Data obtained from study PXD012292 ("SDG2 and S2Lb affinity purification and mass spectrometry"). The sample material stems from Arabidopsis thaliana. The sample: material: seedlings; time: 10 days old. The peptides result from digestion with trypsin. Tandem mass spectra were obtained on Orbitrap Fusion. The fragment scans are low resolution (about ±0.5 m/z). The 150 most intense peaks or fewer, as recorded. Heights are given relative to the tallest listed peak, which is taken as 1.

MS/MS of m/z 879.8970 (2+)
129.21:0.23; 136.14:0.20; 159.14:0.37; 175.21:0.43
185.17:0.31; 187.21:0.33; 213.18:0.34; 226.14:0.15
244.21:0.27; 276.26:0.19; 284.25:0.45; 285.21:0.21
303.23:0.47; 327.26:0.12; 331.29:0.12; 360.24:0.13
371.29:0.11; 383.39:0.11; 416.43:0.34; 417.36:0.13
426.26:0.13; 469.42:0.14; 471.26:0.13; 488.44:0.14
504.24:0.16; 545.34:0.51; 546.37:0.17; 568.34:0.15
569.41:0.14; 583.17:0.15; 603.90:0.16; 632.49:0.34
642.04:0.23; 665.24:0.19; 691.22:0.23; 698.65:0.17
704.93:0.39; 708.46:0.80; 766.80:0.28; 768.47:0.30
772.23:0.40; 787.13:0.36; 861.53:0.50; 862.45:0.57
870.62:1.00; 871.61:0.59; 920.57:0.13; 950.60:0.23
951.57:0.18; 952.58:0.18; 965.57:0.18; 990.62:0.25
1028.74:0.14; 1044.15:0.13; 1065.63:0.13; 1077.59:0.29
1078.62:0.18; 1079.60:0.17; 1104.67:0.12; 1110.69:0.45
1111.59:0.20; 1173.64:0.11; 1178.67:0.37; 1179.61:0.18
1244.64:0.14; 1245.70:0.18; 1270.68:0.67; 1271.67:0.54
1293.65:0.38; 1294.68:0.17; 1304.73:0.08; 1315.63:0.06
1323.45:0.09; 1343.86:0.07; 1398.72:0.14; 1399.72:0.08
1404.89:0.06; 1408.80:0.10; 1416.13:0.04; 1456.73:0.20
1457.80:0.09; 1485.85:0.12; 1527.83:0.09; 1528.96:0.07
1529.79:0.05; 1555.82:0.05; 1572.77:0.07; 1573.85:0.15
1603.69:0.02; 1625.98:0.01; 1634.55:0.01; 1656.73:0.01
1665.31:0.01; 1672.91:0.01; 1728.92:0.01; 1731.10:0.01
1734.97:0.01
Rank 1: SVSSQC(+57.02)C(+57.02)EIYEIQR
Chance of being right: 0.99
Chemical formula: C71H115N21O27S2
Explained intensity: 40%
Bonds covered: 11 of 13
Neutral mass: 1757.779 Da
Order not fixed by the main ion series: S1-V2, E8-I9
Identified fragments: 136.14 [immonium Y], 159.14 [a2], 175.21 [y1], 187.21 [b2], 303.23 [y2], 416.43 [y3], 417.36 [y3 isotope], 471.26 [b5-H2O], 545.34 [y4], 546.37 [y4 isotope], 708.46 [y5], 787.13 [y12++], 870.62 [prec-H2O++], 950.60 [y7], 951.57 [y7 isotope], 1110.69 [y8], 1111.59 [y8 isotope], 1270.68 [y9], 1271.67 [y9 isotope], 1315.63 [a11], 1398.72 [y10], 1399.72 [y10 isotope], 1456.73 [b12], 1457.80 [b12 isotope], 1485.85 [y11], 1555.82 [y12-NH3], 1572.77 [y12]